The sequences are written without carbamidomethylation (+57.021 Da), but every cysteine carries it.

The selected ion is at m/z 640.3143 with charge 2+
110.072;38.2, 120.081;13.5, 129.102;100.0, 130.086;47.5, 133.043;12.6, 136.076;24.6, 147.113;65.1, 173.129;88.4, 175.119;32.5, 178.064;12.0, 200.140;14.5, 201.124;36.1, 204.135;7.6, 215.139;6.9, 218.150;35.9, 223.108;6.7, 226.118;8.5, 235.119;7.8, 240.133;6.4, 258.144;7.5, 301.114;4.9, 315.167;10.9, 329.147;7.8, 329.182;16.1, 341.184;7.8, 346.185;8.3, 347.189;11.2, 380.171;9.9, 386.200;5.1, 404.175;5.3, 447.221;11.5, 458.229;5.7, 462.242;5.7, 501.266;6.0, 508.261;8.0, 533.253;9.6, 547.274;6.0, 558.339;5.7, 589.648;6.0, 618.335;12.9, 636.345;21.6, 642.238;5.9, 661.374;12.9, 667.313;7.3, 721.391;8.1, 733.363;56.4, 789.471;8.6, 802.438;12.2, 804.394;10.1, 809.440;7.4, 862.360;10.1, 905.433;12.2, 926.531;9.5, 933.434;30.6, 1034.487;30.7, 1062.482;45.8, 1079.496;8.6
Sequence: SINFRDAEEAK
Assignment confidence: 99%
Error: -5.0 ppm
Intensity explained: 63%
Bonds covered: 9 of 10
Protein match: Alpha-1-antiproteinase (SERPINA1, P34955)
Residues: 166-176
Assignments:
120.081 imm(F)
129.102 y1-H2O
130.086 y1-NH3
147.113 y1
173.129 a2
200.140 y2-H2O
201.124 b2
218.150 y2
315.167 b3
329.182 y3-H2O
347.189 y3
458.229 y4-H2O
462.242 b4
547.274 y5
618.335 b5
733.363 b6
804.394 b7
933.434 b8
1034.487 a9
1062.482 b9
1079.496 y9

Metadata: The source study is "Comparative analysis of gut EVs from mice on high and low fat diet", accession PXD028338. The origin of the sample is Mus musculus. Experimental condition: material: small intestine-derived extracellular vesicles; treatment: high-fat diet; extract: ultracentrifugation and sucrose cushion EV pellet. enzyme=trypsin. Measurements were performed with Q Exactive HF as the instrument.